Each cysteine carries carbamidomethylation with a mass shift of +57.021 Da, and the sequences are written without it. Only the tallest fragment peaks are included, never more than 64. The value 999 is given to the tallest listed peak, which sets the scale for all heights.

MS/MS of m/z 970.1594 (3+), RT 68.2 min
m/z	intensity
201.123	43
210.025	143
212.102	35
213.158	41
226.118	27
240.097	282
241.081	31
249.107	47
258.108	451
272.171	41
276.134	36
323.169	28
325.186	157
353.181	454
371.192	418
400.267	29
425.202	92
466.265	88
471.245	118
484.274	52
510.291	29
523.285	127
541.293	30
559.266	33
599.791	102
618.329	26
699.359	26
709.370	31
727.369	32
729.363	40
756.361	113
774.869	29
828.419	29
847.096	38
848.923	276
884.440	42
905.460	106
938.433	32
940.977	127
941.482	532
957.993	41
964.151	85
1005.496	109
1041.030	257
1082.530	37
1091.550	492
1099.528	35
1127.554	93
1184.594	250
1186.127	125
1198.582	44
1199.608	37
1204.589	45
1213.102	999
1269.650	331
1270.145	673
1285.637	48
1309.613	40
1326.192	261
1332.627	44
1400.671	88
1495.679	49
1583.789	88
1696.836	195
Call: EQLLGWTAEALPAKDSAWPWEEKPR (0.99)
Formula: C134H198N34O39 | Monoisotopic mass: 2907.4555 Da | Backbone bonds with an ion: 17 of 24 | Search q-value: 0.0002 | Taxon: Homo sapiens | Measured neutral mass: 2907.456 Da
Fragment matches: y21++ 1213.102; y22++ isotope 1270.145; y7 941.482; y19++ 1091.550; b3-H2O 353.181; b2 258.108; b3 371.192; y22++ 1269.650; b2-H2O 240.097; y14++ 848.923; y23++ 1326.192; y18++ 1041.030; y20++ 1184.594; y14 1696.836; y16++ 940.977; b5-H2O 523.285; y7++ 471.245; y12-NH3++ 756.361; y17++ 1005.496; y15++ 905.460; y8 1127.554; y11 1400.671; b4-H2O 466.265; precursor-H2O+++ 964.151; b4 484.274; y10 1285.637; y21-NH3++ 1204.589; y9 1198.582; y2 272.171; b10-NH3 1082.530; b10 1099.528; b6 727.369; b2-NH3 241.081; b6-H2O 709.370; b5 541.293; y3 400.267; b7 828.419

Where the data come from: Species of origin: Homo sapiens. The sample: strain: HEK293T; material: cells; genotype: FLAG-KAP1 overexpression. The protease here was trypsin. Measured on Q Exactive (HCD).